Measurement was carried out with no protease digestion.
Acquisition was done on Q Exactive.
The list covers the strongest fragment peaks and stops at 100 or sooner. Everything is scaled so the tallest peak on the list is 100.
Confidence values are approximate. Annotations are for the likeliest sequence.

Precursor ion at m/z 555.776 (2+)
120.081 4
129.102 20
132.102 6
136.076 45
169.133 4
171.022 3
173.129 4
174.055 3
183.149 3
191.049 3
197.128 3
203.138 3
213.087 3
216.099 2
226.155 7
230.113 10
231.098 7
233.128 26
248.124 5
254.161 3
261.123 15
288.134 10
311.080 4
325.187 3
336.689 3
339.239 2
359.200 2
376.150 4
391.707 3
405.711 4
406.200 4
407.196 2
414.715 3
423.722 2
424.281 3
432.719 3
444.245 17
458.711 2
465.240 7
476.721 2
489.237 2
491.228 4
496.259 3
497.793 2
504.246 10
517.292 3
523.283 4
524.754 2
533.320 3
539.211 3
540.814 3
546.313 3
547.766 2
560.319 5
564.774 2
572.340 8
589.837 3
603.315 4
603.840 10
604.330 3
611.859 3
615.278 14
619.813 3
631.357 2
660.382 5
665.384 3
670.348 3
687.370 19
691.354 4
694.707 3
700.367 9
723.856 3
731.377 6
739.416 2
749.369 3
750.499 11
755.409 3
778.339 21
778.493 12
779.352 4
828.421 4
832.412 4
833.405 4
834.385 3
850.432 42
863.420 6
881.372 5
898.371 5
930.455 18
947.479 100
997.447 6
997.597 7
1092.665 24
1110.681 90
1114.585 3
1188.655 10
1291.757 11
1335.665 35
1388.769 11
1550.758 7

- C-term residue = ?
  It is threonine (T).

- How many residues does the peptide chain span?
  A total of 9 residues.

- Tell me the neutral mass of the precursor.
  Neutral mass: 1109.537 Da; formula: (m/z − 1.00728) × 2.

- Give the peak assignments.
  y2 +QT = 248.124, y4 +PV = 444.245, y5 +K = 572.340, y6 +D = 687.370, y7 +Y = 850.432, y8 +P = 947.479, b2 +YP = 261.123, b4 +YD = 539.211, b7 +KPV = 863.420, y2-H2O = 230.113, y2-NH3 = 231.098, y6-NH3 = 670.348, y7-H2O = 832.412, y7-NH3 = 833.405, y8-NH3 = 930.455, y8-H2O++ = 465.240, a2 = 233.128, int(PVQ) = 325.187, int(PYD) = 376.150, int(PYDK) = 504.246, int(PYDKPV) = 700.367, imm. Y = 136.076

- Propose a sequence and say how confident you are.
  YPYDKPVQT (99%)